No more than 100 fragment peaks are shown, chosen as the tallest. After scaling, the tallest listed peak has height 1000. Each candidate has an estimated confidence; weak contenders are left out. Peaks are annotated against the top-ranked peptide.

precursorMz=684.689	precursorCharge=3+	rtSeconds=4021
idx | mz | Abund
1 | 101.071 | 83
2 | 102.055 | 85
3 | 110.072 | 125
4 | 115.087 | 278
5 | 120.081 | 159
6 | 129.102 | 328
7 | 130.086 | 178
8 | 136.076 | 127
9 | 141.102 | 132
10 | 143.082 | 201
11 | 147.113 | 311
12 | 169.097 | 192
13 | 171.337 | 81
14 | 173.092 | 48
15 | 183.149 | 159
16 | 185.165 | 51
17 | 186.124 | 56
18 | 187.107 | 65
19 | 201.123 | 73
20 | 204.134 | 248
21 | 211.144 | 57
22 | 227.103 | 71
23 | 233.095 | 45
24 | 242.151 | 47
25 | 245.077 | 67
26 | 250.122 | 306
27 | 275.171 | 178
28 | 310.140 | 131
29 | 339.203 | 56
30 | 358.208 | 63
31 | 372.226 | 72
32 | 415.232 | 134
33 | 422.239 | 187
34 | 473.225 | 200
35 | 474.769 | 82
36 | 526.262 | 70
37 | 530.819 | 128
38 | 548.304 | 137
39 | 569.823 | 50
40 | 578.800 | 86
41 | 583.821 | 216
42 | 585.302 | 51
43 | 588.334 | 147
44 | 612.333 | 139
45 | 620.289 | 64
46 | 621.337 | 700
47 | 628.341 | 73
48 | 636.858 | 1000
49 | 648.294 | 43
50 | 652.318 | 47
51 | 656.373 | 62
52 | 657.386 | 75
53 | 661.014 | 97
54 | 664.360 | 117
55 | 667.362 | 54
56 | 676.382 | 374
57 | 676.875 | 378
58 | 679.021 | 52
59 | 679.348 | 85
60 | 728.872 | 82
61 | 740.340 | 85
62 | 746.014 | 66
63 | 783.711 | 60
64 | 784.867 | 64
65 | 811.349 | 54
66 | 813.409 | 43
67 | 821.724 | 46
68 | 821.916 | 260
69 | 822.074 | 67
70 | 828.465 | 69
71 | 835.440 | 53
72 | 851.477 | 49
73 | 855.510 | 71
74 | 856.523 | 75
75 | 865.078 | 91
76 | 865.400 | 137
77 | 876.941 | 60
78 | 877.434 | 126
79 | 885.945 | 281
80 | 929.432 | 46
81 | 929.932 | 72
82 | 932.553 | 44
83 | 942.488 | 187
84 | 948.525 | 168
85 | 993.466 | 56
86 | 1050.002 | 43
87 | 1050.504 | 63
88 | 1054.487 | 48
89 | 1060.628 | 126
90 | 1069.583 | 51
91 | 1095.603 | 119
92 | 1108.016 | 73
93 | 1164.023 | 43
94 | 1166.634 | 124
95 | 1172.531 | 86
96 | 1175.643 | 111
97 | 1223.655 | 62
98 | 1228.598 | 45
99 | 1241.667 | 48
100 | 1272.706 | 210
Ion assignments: [(147.113, "y1"), (204.134, "y2"), (358.208, "y4"), (415.232, "y5"), (656.373, "y7"), (828.465, "y9"), (664.360, "y13++"), (728.872, "y14++"), (821.916, "y15++"), (885.945, "y16++"), (942.488, "y17++"), (661.014, "y18+++"), (169.097, "b2"), (129.102, "y1-H2O"), (130.086, "y1-NH3"), (186.124, "y2-H2O"), (187.107, "y2-NH3"), (526.262, "y6-NH3"), (813.409, "y15-NH3++"), (876.941, "y16-H2O++"), (877.434, "y16-NH3++"), (993.466, "b8-NH3"), (141.102, "a2"), (679.021, "prec-NH3+++"), (339.203, "internal PIQ"), (101.071, "imm(Q)"), (102.055, "imm(E)")]
Likeliest peptide: APIQWEERN[Deamidated]VTAIQGPGGK (95%)
Elemental formula: C90H142N26O29
Theoretical neutral mass: 2051.0436 Da
Backbone bonds with an ion: 12 of 18
Protein: Isocitrate dehydrogenase [NAD] subunit alpha, mitochondrial (Idh3a, Q9D6R2)
Taxon: Mus musculus
Precursor neutral mass: 2051.045 Da

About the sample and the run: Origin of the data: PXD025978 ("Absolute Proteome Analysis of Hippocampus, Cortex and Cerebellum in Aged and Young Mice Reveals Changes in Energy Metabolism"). Origin (species): Mus musculus. Sample conditions: strain: C57BL/10J; extract: SDS lysate, MED FASP LysC and trypsin digest. Proteins were proteolysed with trypsin. Spectra were acquired by HCD fragmentation; the instrument was Q Exactive HF.